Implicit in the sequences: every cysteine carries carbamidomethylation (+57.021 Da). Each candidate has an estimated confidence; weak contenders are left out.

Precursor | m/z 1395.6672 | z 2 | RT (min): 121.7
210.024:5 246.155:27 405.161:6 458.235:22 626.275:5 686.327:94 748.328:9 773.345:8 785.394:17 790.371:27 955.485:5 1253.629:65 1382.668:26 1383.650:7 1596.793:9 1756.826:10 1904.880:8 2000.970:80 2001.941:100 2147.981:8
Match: SGIAAENFPFCTIEPNSGIVPMPDAR
Probability: 90%
Next best: none found
Modifications: only the fixed ones
Molecular formula: C122H188N32O39S2
Calculated mass: 2789.3153 Da
Measured neutral mass: 2789.320 Da
Order taken from the database: S1-F8, P9-F10, T12-I13, P15-I19, P21-M22, P23-D24, A25-R26
Fragment assignments:
210.024 5 ?
246.155 27 y2
405.161 6 ?
458.235 22 y4
626.275 5 b7-NH3
686.327 94 y6
748.328 9 PFCTIE internal
773.345 8 b8-NH3
785.394 17 y7
790.371 27 b8
955.485 5 ?
1253.629 65 y12
1382.668 26 y13
1383.650 7 ?
1596.793 9 y15
1756.826 10 y16
1904.880 8 ?
2000.970 80 ?
2001.941 100 ?
2147.981 8 ?

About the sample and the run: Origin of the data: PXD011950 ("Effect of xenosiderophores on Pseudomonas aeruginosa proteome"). Sample species: Pseudomonas aeruginosa PAO1. The enzyme used for digestion was trypsin. MS instrument: Q Exactive.